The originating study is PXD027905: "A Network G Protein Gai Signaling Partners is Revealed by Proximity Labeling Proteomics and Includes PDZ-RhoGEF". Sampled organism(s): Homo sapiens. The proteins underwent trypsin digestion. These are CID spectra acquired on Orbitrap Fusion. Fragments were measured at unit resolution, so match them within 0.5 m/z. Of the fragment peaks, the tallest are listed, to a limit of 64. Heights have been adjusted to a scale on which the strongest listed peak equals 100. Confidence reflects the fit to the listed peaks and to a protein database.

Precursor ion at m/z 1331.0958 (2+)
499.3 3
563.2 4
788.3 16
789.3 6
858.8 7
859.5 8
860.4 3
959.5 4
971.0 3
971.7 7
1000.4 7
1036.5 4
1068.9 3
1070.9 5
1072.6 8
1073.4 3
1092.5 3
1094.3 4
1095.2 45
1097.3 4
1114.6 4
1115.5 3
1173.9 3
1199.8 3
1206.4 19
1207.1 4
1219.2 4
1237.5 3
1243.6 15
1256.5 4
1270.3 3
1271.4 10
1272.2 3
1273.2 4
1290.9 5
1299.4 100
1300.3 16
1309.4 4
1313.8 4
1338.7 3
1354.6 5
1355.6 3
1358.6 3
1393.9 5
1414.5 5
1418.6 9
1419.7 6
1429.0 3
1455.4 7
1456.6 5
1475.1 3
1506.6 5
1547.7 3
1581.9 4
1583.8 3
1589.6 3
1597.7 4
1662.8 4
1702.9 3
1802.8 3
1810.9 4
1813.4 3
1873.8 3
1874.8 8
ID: (tmt)-WM(ox)APEVIAC(cam)DENPDATYDYR
Chance of being right: 70%
Competing matches: (tmt)-W(ox)MAPEVIAC(cam)DENPDATYDYR (15%)
The peaks do not settle the modification site.
Precursor neutral mass: 2660.177 Da
Fragment annotation under the best match:
563.2  b2
788.3  y6
789.3  y6 M+1
959.5  b6
1000.4  y8
1072.6  b7
1073.4  b7 M+1
1243.6  y10
1358.6  y11
1418.6  b10
1419.7  b10 M+1
1547.7  b11
1589.6  y13
1873.8  b14